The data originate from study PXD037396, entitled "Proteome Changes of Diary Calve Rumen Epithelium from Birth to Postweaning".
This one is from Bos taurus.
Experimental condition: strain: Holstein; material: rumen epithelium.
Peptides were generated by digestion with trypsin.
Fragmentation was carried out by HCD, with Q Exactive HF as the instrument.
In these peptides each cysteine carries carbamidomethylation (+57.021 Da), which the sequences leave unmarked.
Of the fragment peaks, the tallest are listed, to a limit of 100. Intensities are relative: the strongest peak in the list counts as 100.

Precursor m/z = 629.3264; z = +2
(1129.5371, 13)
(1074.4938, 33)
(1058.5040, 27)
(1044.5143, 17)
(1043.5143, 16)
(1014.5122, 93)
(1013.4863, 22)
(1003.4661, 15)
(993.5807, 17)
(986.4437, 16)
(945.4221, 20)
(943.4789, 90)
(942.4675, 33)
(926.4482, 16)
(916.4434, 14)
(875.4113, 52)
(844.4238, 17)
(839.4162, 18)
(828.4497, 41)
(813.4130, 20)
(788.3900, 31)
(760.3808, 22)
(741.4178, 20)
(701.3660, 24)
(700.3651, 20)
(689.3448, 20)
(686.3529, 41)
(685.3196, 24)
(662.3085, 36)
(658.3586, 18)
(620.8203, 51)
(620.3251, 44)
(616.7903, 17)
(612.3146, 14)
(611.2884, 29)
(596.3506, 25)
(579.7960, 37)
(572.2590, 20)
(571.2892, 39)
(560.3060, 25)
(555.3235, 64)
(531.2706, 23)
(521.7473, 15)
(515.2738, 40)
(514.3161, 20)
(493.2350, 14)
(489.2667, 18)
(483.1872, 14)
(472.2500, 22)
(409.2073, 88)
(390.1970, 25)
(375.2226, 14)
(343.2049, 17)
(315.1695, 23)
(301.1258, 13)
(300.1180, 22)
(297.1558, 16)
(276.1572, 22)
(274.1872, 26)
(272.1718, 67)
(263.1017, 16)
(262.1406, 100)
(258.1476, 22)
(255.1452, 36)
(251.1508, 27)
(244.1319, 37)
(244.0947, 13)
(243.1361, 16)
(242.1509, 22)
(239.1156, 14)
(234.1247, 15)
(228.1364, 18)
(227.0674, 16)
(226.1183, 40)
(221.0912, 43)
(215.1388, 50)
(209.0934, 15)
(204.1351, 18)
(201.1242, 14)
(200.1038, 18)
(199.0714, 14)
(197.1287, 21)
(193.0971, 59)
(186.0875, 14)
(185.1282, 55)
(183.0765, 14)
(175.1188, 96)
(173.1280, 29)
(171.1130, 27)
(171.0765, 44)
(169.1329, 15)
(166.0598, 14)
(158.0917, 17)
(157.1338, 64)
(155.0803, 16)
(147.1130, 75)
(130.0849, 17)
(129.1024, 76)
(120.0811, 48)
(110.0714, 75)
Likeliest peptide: DKADSSVPSVPR (prob. 99%)
Calculated mass: 1256.6361 Da; Matched intensity: 26%; Organism: Bos taurus
Fragment matches: {"y1-17": 158.09, "y1": 175.12, "b2-18": 226.12, "b2": 244.13, "y2-17": 255.15, "y2": 272.17, "b3-18": 297.16, "b3": 315.17, "y9^2": 472.25, "y5": 555.32, "p-18^2": 620.33, "p-17^2": 620.82, "b7-18": 685.32, "y7": 741.42, "y8": 828.45, "y9-17": 926.45, "y9": 943.48, "y10": 1014.51}